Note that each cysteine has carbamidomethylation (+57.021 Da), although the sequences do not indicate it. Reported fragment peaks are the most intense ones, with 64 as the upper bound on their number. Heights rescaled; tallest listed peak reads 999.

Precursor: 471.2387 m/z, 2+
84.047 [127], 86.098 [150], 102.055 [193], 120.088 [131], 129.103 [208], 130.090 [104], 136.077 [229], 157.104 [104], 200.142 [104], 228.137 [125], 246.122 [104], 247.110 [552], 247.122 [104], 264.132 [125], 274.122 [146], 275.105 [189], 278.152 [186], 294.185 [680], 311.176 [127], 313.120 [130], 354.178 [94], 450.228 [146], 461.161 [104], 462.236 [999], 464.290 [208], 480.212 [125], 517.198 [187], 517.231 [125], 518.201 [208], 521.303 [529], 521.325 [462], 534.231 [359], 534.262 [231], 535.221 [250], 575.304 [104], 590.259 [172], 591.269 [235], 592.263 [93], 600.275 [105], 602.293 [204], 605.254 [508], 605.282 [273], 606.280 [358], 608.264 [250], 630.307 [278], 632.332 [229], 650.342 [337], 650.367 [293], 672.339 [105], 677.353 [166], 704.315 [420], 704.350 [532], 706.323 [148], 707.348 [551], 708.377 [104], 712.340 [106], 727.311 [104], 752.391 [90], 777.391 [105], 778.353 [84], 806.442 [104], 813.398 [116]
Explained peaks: y2 294.185, y4 464.290, y5 521.303, y6 650.342, b5 535.221, y1-H2O 129.103, y6-H2O 632.332, b2-H2O 274.122, b2-NH3 275.105, b4-NH3 461.161, b5-H2O 517.198, b5-NH3 518.201, b7-NH3 778.353, a2 264.132, p-H2O++ 462.236, int. GGI 228.137, immonium L/I 86.098, immonium E 102.055, immonium Y 136.077
Matches:
  QYEGGIFK 99%
Mods: none
Chemical formula: C44H64N10O13
Precursor error: -2.7 ppm
Protein: Uridine 5'-monophosphate synthase (UMPS, P11172)

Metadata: The sample under study is from Homo sapiens. Protease: trypsin. MS used: TripleTOF 5600.